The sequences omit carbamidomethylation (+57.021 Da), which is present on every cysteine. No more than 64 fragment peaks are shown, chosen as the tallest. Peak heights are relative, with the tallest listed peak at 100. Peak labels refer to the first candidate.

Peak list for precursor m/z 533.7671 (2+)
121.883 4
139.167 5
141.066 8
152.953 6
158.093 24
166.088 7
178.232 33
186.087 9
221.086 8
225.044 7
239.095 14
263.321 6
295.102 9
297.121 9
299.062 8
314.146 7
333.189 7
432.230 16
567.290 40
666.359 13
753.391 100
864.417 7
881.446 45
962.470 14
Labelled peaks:
333.189 y3 +GTR
567.290 y5 +YA
666.359 y6 +V
753.391 y7 +S
881.446 y8 +Q
186.087 b2 +NA
314.146 b3 +Q
864.417 y8-NH3
297.121 b3-NH3
158.093 a2
Call: NAQSVYAGTR - 0.99
Mods: none; Theoretical neutral mass: 1065.5203 Da; Bonds covered: 5 of 9; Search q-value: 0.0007; Measured neutral mass: 1065.520 Da; Residues the ladder does not order: N1-A2, Y6-A7, G8-R10

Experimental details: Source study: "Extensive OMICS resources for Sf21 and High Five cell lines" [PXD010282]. Organisms in this study: Spodoptera frugiperda and Trichoplusia ni. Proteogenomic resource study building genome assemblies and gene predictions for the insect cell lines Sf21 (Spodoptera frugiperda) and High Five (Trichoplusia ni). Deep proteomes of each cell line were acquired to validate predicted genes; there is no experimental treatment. Conditions of this sample: strain: High Five; material: cells; extract: tryptic peptides, high pH reversed-phase prefractionated; method: MaxQuant Andromeda peak list, HCD FTMS. Digestion enzyme: trypsin. Processing: isotope clusters collapsed and converted to charge 1; other peaks left as measured.